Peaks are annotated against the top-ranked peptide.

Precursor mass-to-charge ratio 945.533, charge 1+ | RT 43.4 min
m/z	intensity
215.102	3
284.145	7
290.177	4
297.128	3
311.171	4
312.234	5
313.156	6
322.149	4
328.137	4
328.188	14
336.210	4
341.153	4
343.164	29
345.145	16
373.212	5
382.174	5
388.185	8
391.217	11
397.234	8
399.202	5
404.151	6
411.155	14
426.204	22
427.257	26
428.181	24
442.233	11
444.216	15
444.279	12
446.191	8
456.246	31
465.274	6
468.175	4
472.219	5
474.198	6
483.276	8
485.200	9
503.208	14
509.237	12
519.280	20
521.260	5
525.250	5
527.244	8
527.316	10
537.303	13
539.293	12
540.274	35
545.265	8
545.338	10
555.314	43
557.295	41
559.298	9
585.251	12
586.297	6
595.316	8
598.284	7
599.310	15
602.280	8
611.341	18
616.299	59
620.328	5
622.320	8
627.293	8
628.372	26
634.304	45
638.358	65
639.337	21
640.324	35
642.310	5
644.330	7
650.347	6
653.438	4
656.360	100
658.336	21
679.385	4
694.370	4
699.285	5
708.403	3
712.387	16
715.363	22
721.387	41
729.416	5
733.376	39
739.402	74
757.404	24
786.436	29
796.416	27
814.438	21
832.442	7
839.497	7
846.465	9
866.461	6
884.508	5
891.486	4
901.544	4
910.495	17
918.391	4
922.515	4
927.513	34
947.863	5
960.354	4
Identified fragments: internal VD at 215.102 | y3 at 290.177 | b3 at 312.234 | internal LVD at 328.188 | internal VDQ at 343.164 | internal DQT at 345.145 | y4-H2O at 373.212 | internal QTTG at 388.185 | y4 at 391.217 | b4 at 427.257 | internal VDQT at 444.216 | internal DQTT at 446.191 | internal LVDQ at 456.246 | y5 at 519.280 | a5 at 527.316 | b5-H2O at 537.303 | b5 at 555.314 | y6-H2O at 616.299 | a6 at 628.372 | y6 at 634.304 | b6-H2O at 638.358 | b6-NH3 at 639.337 | b6 at 656.360 | y7-H2O at 715.363 | a7 at 729.416 | y7 at 733.376 | b7-H2O at 739.402 | b7 at 757.404 | a8 at 786.436 | b8-H2O at 796.416 | b8 at 814.438 | y8 at 846.465 | prec-H2O at 927.513
Plausible peptides:
1. VLVDQTTGL 99%
Molecular formula: C41H72N10O15
Calculated mass: 944.5179 Da
Bond coverage: 8 of 8
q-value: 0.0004
Protein's organism: Homo sapiens

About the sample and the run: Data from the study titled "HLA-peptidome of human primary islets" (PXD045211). Sampled organism(s): Homo sapiens. The study asks how interferon-alpha changes the HLA class I peptide repertoire presented by pancreatic beta cells, relevant to type 1 diabetes. This dataset holds the validation arm: HLA-I-bound peptides eluted from untreated primary human islet preparations from two non-diabetic donors, each injected twice. Conditions of this sample: material: pancreatic islets; clinical group: non-diabetic donor; treatment: none (untreated); extract: HLA class I-bound peptides (W6/32 immunoprecipitation). The spectra come from peptides that were not subjected to protease digestion. Mass spectrometer used: timsTOF SCP.